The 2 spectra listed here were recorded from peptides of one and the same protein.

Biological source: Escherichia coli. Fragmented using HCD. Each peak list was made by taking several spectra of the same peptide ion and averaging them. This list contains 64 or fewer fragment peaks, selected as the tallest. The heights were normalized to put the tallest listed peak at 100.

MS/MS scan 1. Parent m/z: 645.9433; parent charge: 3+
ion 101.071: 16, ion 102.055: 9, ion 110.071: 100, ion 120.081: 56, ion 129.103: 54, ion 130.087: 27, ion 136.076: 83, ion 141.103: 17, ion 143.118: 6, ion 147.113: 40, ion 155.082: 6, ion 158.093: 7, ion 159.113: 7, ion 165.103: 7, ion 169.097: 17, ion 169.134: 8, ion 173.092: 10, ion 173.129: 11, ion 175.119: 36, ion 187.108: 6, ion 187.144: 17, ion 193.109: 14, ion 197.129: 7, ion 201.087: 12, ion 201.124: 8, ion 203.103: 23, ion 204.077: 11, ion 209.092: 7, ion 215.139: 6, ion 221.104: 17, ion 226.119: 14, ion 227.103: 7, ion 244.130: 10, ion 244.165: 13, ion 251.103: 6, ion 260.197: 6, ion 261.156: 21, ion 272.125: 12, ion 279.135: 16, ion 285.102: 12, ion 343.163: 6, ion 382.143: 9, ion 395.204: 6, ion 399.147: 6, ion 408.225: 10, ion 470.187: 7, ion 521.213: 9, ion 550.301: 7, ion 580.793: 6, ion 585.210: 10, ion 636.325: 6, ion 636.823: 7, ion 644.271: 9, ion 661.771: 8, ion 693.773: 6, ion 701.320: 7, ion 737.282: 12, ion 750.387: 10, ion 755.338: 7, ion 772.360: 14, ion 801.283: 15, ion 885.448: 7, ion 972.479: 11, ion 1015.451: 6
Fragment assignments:
147.113	y1
261.156	y2
408.225	y3
550.301	y5
701.320	y6
772.360	y7
885.448	y8
972.479	y9
285.102	b2
399.147	b3
470.187	b4
585.210	b5
801.283	b7
693.773	b12++
129.103	y1-H2O
130.087	y1-NH3
244.130	y2-NH3
755.338	y7-NH3
221.104	b2-CH4SO
521.213	b5-CH4SO
737.282	b7-CH4SO
173.129	int SI-CO
201.124	int SI
251.103	int YS
110.071	imm(H)
120.081	imm(F)
136.076	imm(Y)
Call: HM[Oxidation]NADTDYSIAEAAFNK + a sodium ion in place of a proton (+21.982 Da) (site open)
Reliability: secure, 99%

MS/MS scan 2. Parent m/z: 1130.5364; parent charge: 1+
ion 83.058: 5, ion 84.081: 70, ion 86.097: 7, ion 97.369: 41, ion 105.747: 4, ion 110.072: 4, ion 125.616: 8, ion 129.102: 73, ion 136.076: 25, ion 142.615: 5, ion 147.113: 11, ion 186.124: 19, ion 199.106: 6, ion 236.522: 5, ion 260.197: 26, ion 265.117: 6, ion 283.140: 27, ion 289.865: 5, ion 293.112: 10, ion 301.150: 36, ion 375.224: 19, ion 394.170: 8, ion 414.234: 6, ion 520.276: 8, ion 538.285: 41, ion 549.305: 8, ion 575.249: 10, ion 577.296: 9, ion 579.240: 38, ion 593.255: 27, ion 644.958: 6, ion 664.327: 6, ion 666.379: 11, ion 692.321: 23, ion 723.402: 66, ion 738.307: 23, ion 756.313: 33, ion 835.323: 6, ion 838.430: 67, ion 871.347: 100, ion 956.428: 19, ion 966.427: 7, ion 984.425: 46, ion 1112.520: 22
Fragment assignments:
147.113	y1
260.197	y2
375.224	y3
538.285	y4
666.379	y5
723.402	y6
838.430	y7
293.112	b2
593.255	b5
756.313	b6
871.347	b7
984.425	b8
129.102	y1-H2O
520.276	y4-H2O
575.249	b5-H2O
738.307	b6-H2O
966.427	b8-H2O
265.117	a2
956.428	a8
1112.520	parent-H2O
186.124	int GK
301.150	int N[Deamidated]GK
84.081	imm(K-NH3)
86.097	imm(L/I)
136.076	imm(Y)
Call: YEN[Deamidated]GKYDIK
Reliability: secure, 99%

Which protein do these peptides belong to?
Maltose/maltodextrin-binding periplasmic protein (malE, P0AEX9).

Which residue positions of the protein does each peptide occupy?
YENGKYDIK (197-205), HMNADTDYSIAEAAFNK (229-245).

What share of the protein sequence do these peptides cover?
7%, that is 26 of 396 residues.